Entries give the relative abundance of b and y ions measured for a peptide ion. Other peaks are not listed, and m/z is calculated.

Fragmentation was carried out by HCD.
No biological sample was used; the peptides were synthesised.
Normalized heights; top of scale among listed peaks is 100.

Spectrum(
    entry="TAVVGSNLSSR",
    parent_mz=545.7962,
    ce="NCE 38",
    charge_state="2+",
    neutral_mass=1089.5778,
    msms=[(720.363,100,"y7"),(819.432,79,"y8"),(173.092,73,"b2"),(272.160,27,"b3"),(918.500,22,"y9"),(663.342,12,"y6"),(175.119,7,"y1"),(349.183,7,"y3"),(576.310,5,"y5"),(462.267,4,"y4"),(262.151,2,"y2")]
)

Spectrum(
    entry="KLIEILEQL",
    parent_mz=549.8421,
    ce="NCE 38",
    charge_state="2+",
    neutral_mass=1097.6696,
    msms=[(597.397,100,"b5"),(132.102,59,"y1"),(710.481,49,"b6"),(484.313,35,"b4"),(355.270,28,"b3"),(839.524,22,"b7"),(260.160,14,"y2"),(242.186,7,"b2"),(967.582,6,"b8"),(389.203,4,"y3")]
)

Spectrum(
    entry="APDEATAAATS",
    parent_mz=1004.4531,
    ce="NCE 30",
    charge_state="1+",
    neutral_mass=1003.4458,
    msms=[(413.167,100,"b4"),(656.289,67,"b7"),(727.326,58,"b8"),(585.251,50,"b6"),(484.204,37,"b5"),(798.363,31,"b9"),(284.124,26,"b3")]
)

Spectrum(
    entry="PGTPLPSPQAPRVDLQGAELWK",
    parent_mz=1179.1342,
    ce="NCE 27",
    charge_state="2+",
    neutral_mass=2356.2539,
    msms=[(1051.573,100,"y19^2"),(946.499,73,"b10"),(1013.042,68,"b20^2"),(956.500,61,"b19^2"),(1892.002,39,"y17"),(1106.081,36,"b21^2"),(944.520,28,"y8"),(1413.749,27,"b14"),(466.266,24,"b5"),(1102.097,23,"y20^2"),(1707.918,21,"y15"),(1130.608,20,"y21^2"),(446.276,17,"y3"),(333.192,16,"y2"),(1911.992,15,"b19"),(256.129,13,"b3"),(1782.950,12,"b18"),(703.377,10,"y6"),(575.319,8,"y4"),(1654.891,8,"b16")]
)

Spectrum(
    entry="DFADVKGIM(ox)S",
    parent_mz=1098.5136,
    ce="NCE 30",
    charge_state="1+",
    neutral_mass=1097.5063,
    msms=[(449.167,100,"b4"),(551.286,48,"y5"),(733.352,45,"b7"),(548.235,37,"b5"),(846.436,36,"b8"),(263.103,27,"b2"),(650.354,20,"y6"),(334.140,18,"b3"),(993.471,7,"b9"),(765.381,5,"y7"),(836.418,5,"y8"),(253.085,4,"y2"),(366.169,4,"y3")]
)

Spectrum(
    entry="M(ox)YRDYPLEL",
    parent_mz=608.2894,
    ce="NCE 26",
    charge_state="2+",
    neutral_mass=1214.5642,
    msms=[(955.434,100,"b7"),(745.297,77,"b5"),(421.679,61,"b6^2"),(1084.477,31,"b8"),(542.742,27,"b8^2"),(478.221,15,"b7^2"),(132.102,14,"y1"),(471.281,13,"y4"),(373.152,10,"b5^2"),(261.145,8,"y2"),(582.234,4,"b4"),(467.207,1,"b3"),(842.350,1,"b6")]
)

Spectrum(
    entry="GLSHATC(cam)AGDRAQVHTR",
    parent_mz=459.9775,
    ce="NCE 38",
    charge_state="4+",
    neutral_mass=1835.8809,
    msms=[(555.792,100,"y10^2"),(721.849,91,"y13^2"),(520.273,90,"y9^2"),(635.807,64,"y11^2"),(175.119,62,"y1"),(413.226,62,"y3"),(434.249,55,"y7^2"),(686.331,55,"y12^2"),(276.167,46,"y2"),(171.113,27,"b2"),(711.390,23,"y6"),(512.294,19,"y4"),(207.116,15,"y3^2"),(395.204,15,"b4"),(466.241,15,"b5"),(527.255,15,"y14^3"),(712.839,15,"b14^2"),(640.353,14,"y5"),(567.289,12,"b6"),(491.762,10,"y8^2"),(563.757,4,"b11^2"),(727.319,4,"b7"),(424.207,3,"y11^3"),(356.198,2,"y6^2"),(370.864,2,"y10^3")]
)

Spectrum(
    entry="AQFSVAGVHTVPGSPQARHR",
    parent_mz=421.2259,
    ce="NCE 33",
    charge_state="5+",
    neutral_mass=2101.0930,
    msms=[(503.270,100,"y9^2"),(200.103,50,"b2"),(175.119,38,"y1"),(603.329,37,"y11^2"),(382.717,36,"y6^2"),(454.744,30,"y8^2"),(552.805,23,"y10^2"),(448.241,19,"y12^3"),(347.171,10,"b3"),(671.858,10,"y12^2"),(426.233,9,"y7^2"),(434.203,9,"b4"),(312.178,8,"y2"),(335.849,8,"y9^3"),(523.950,8,"y15^3"),(1005.534,6,"y9"),(500.271,5,"y14^3"),(334.191,4,"y5^2"),(255.481,3,"y6^3"),(533.272,2,"b5"),(270.162,1,"y4^2"),(785.422,1,"y15^2")]
)

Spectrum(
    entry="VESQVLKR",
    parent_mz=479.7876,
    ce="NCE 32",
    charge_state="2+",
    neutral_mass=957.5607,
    msms=[(730.457,100,"y6"),(365.732,45,"y6^2"),(175.119,41,"y1"),(859.500,29,"y7"),(229.118,28,"b2"),(515.366,23,"y4"),(430.253,21,"y7^2"),(416.298,20,"y3"),(643.425,12,"y5")]
)